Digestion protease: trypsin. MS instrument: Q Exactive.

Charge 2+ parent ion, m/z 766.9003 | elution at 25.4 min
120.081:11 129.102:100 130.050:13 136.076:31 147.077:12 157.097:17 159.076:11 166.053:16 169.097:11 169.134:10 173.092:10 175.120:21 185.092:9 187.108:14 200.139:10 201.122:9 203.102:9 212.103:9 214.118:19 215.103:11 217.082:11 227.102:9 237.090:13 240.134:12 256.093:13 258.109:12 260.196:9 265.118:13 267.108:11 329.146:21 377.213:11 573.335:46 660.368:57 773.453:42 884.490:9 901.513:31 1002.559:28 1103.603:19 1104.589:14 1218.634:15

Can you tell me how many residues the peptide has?
The peptide has 15 residues.

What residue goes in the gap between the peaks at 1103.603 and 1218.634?
Peak-to-peak difference 115.031; matches aspartate (D), residue mass 115.027.

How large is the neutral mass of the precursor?
1531.786 Da, where the mass equals 2 times (m/z − 1.00728).

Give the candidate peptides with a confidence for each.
{"GVGTDTTQLSPVTTR": 0.99}

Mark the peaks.
- a2, 129.102
- y6, 660.368
- y5, 573.335
- y7, 773.453
- y8, 901.513
- y9, 1002.559
- y1, 175.120
- b3, 214.118
- y10, 1103.603
- b2, 157.097
- y11, 1218.634
- int. TD, 217.082
- y3, 377.213
- int. GT, 159.076
- int. SP, 185.092
- int. TT, 203.102
- int. LS, 201.122
- y8-NH3, 884.490

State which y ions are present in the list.
y1, y3, y5, y6, y7, y8, y9, y10 and y11.